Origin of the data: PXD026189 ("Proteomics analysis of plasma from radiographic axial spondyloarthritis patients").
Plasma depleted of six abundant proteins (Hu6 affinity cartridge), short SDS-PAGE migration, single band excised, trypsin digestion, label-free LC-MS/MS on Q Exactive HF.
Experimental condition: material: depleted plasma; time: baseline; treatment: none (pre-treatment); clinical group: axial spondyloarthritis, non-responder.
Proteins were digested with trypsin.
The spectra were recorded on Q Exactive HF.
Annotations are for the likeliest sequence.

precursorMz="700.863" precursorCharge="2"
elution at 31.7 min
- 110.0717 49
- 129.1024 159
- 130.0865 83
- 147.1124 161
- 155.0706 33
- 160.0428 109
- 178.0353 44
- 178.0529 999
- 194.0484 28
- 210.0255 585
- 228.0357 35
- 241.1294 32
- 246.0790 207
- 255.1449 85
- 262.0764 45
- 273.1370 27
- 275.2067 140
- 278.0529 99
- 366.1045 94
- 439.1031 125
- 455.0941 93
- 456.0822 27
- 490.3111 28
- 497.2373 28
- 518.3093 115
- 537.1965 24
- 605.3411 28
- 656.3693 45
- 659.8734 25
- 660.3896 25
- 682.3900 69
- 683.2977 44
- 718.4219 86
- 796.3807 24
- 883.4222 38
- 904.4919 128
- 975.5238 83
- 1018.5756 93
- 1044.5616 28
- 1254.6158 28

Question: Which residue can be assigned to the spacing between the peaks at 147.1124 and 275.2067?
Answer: gap=128.0943; residue=lysine (K); residue mass=128.0950

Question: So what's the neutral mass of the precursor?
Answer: 1399.711 Da, i.e. (m/z − 1.00728) × 2.

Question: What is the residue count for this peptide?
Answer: The peptide has 12 residues.

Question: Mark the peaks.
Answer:
m/z 147.11: y1
m/z 129.10: y1-H2O
m/z 275.21: y2
m/z 904.49: b8
m/z 518.31: b4
m/z 718.42: b6
m/z 130.09: y1-NH3
m/z 975.52: b9
m/z 683.30: y6
m/z 883.42: y8
m/z 241.13: b2-NH3
m/z 490.31: a4
m/z 1254.62: b11
m/z 497.24: y4
m/z 605.34: b5
m/z 796.38: y7

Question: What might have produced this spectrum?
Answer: TRFISLGEAC(triox)KK (90%)

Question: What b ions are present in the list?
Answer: b4, b5, b6, b8, b9 and b11.

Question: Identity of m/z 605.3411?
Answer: Ion: b5. m/z: 605.3411. Corresponds to the first 5 residues (TRFIS), charge 1+.

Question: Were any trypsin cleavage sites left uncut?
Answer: 2: after R2 and K11.

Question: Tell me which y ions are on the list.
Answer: y1, y2, y4, y6, y7 and y8.